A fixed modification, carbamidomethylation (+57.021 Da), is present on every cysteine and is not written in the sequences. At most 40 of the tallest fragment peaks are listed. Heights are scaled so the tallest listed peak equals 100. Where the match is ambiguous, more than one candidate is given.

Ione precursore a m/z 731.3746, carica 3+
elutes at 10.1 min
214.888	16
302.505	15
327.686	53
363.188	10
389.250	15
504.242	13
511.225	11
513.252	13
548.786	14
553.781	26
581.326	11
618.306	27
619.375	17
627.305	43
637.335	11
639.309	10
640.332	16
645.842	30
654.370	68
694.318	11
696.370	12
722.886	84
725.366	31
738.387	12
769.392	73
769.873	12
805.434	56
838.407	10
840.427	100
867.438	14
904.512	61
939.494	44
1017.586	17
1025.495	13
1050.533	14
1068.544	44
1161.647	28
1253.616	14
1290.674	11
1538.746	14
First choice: SGQTHKVEGTVEVAN[Deamidated]HQGGKK (confidence 0.99)
Chemical formula: C91H150N30O33
Precursor mass error: +1.7 ppm
Bonds covered: 12 of 20
From protein: Apolipophorins (100120378, A0A7M7G5E8)
Residues: 1118-1138
Organism: Nasonia vitripennis
Precursor neutral mass: 2191.102 Da
Fragment ions:
214.888	16 <unknown>
302.505	15 <unknown>
327.686	53 <y6^2>
363.188	10 <unknown>
389.250	15 <y4>
504.242	13 <b10-H2O^2>
511.225	11 <b5>
513.252	13 <b10^2>
548.786	14 <unknown>
553.781	26 <b11-H2O^2>
581.326	11 <unknown>
618.306	27 <b12-H2O^2>
619.375	17 <unknown>
627.305	43 <b12^2>
637.335	11 <y6-NH3>
639.309	10 <b6>
640.332	16 <unknown>
645.842	30 <unknown>
654.370	68 <y6>
694.318	11 <unknown>
696.370	12 <unknown>
722.886	84 <unknown>
725.366	31 <precursor-H2O^3>
738.387	12 <b7>
769.392	73 <y7>
769.873	12 <b15^2>
805.434	56 <unknown>
838.407	10 <b16^2>
840.427	100 <y8>
867.438	14 <b8>
904.512	61 <unknown>
939.494	44 <y9>
1017.586	17 <unknown>
1025.495	13 <b10>
1050.533	14 <y10-H2O>
1068.544	44 <y10>
1161.647	28 <unknown>
1253.616	14 <b12>
1290.674	11 <unknown>
1538.746	14 <b15>

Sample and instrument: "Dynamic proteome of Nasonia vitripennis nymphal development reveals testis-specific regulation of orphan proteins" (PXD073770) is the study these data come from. The sample material stems from Nasonia vitripennis. Proteomic profiling of heads, legs and testes of Nasonia vitripennis males across four successive pupal stages (white, red-eyed white, bicolor, black nymph), with a focus on testis differentiation. Each tissue and stage was sampled as three independent pools of 64 wasps. Protease for the digest: trypsin. The measurements were made on Q Exactive HF.